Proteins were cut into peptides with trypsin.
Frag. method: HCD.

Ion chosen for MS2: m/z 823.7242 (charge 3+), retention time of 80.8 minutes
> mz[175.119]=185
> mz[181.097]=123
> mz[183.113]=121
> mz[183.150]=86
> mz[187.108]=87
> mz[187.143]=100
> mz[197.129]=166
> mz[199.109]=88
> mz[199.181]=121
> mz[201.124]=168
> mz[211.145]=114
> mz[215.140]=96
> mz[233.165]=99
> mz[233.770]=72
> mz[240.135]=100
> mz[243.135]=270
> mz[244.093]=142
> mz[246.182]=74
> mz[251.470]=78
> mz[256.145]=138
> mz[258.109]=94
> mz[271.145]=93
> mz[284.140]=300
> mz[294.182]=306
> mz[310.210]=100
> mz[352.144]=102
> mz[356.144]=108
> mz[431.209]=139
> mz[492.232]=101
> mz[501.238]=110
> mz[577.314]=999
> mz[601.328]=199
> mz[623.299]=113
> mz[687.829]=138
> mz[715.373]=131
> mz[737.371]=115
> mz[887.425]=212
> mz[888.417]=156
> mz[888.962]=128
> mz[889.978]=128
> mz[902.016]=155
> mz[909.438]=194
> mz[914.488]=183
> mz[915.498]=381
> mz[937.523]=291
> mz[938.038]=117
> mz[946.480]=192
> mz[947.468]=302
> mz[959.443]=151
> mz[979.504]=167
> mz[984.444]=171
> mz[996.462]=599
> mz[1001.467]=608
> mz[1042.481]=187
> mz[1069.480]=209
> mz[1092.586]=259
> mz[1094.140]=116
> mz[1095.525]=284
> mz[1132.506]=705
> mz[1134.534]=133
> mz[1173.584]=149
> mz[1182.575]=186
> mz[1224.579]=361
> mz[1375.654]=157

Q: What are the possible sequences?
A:
  VPISGFNGDNMLEVSSNMPWFK 0.95

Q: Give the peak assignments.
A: 183.113 = int(IS-H2O), 183.150 = int(PI-CO), 187.108 = int(VS), 197.129 = b2, 201.124 = int(IS), 211.145 = int(PI), 215.140 = int(LE-CO), 243.135 = int(LE), 256.145 = int(PW-CO), 284.140 = int(PW), 294.182 = y2, 310.210 = b3, 431.209 = int(PWF), 577.314 = y4, 601.328 = b6, 715.373 = b7, 887.425 = b9, 909.438 = y7, 984.444 = b10-NH3, 996.462 = y8, 1001.467 = b10, 1095.525 = y9, 1132.506 = b11, 1224.579 = y10

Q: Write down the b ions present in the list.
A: b2, b3, b6, b7, b9, b10 and b11.

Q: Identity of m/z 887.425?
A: m/z 887.425 represents b9, namely the first 9 residues (VPISGFNGD), charge 1+.